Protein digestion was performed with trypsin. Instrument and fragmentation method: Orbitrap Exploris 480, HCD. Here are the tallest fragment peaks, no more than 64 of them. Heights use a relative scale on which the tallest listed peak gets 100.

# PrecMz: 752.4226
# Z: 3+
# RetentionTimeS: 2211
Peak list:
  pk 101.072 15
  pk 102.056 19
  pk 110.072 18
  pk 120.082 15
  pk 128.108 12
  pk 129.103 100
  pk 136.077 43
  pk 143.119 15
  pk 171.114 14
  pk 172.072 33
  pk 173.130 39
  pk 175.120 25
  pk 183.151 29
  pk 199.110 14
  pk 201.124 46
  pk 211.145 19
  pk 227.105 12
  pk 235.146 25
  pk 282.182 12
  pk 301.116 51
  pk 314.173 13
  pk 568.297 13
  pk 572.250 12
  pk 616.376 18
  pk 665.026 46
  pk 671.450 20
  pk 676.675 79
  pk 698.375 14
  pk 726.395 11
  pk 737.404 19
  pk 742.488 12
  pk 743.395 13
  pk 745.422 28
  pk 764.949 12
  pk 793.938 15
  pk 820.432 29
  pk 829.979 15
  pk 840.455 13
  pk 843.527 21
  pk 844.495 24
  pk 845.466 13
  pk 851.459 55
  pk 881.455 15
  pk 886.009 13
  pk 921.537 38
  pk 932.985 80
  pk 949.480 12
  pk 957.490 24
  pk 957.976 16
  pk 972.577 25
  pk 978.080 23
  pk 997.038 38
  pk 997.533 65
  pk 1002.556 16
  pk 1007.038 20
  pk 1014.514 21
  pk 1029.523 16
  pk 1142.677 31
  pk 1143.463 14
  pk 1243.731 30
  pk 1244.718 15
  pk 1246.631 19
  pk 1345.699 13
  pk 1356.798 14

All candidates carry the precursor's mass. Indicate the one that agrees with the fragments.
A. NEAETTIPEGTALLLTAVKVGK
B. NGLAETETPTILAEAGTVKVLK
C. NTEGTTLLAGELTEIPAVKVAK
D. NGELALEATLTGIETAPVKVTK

The answer is D.

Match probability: 99%
Peak annotations: 129.103 = y1-H2O | 301.116 = b3 | 921.537 = y18++ | 172.072 = b2 | 1142.677 = y11 | 1243.731 = y12 | 972.577 = y9 | 978.080 = y19++ | 843.527 = y8 | 671.450 = y6 | 102.056 = E immonium | 1356.798 = y13 | 886.009 = y17++ | 764.949 = y15++ | 742.488 = y7